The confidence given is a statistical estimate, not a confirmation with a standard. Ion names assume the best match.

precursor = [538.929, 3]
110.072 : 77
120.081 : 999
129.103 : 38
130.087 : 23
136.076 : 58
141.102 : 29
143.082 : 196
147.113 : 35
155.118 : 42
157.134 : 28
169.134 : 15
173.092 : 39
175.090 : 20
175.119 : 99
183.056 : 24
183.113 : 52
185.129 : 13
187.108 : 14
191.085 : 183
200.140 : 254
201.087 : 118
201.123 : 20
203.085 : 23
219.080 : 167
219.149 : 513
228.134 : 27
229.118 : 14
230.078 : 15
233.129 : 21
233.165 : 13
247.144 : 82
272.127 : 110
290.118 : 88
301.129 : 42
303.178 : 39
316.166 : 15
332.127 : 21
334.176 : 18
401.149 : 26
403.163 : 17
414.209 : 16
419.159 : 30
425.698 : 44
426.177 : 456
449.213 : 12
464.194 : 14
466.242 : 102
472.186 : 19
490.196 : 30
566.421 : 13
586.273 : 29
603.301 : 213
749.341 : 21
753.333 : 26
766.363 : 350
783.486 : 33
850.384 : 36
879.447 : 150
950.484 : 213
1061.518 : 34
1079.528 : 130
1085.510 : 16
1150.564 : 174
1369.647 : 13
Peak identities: imm(H) 110.072, imm(F) 120.081, imm(Y) 136.076, int(AI-CO) 157.134, int(AE-CO) 173.092, int(MA-CO) 175.090, y1 175.119, int(AI) 185.129, int(VS) 187.108, int(SM-CO) 191.085, int(AE) 201.087, int(MA) 203.085, int(SM) 219.080, a2 219.149, b2 247.144, int(AEA) 272.127, int(SMA) 290.118, int(YH) 301.129, y2 303.178, b3-H2O 316.166, int(MAE) 332.127, b3 334.176, int(MAEA) 403.163, int(SMAE) 419.159, y3-NH3 449.213, int(YHY) 464.194, y3 466.242, y4-NH3 586.273, y4 603.301, y5-NH3 749.341, y5 766.363, y6 879.447, y7 950.484, y8-H2O 1061.518, y8 1079.528, y9 1150.564
Assignment: FVSMAEAIYHYQR
Posterior probability: 0.99
Modifications: none
Elemental formula: C74H107N19O20S
Theoretical neutral mass: 1613.7660 Da
Backbone bonds with an ion: 11 of 12
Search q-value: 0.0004

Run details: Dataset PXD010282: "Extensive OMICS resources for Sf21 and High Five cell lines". Organisms in this study: Spodoptera frugiperda and Trichoplusia ni. Experimental condition: strain: Sf21; material: cells; extract: tryptic peptides, high pH reversed-phase prefractionated; method: MaxQuant Andromeda peak list, HCD FTMS. The protease used was trypsin. Processing: isotope clusters collapsed and converted to charge 1; other peaks left as measured.